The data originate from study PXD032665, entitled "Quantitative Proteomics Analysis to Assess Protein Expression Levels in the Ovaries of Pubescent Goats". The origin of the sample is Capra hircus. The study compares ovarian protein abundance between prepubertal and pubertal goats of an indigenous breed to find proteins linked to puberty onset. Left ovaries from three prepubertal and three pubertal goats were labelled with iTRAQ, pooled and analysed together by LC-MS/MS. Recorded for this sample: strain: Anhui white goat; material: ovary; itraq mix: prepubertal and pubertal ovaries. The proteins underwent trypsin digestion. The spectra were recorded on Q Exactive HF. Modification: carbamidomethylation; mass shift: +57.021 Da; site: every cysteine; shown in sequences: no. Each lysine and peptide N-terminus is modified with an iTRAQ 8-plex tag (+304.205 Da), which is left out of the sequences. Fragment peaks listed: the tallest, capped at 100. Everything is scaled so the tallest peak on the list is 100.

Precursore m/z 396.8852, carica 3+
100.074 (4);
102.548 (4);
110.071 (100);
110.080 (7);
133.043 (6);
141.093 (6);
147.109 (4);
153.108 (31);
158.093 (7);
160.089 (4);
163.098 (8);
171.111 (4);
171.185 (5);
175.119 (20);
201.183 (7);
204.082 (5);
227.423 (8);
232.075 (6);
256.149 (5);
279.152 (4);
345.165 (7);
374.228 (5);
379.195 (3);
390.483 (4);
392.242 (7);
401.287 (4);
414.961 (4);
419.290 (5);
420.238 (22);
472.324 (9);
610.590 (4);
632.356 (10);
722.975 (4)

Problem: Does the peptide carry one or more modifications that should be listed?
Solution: No reportable modification.

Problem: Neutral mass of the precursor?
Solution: In daltons, 1187.634, from (m/z − 1.00728) × 3.

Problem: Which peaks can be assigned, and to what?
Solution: 110.071 (Imm-H) | 133.043 (Imm-C(cam)) | 158.093 (y1-NH3) | 175.119 (y1) | 204.082 (internal-CA-CO) | 232.075 (internal-CA) | 279.152 (b2(2+)) | 392.242 (a1) | 401.287 (y3) | 420.238 (b1) | 472.324 (y4) | 632.356 (y5)

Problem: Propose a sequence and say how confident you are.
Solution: {"DHCALIR": "almost certain"}

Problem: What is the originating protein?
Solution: Conserved oligomeric Golgi complex subunit 3 (A0A8C2NNZ7), residues 507 to 513 (shared; other genes: 4).

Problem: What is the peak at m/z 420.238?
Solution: The signal at m/z 420.238 is annotated b1: the first residue (D), charge 1+.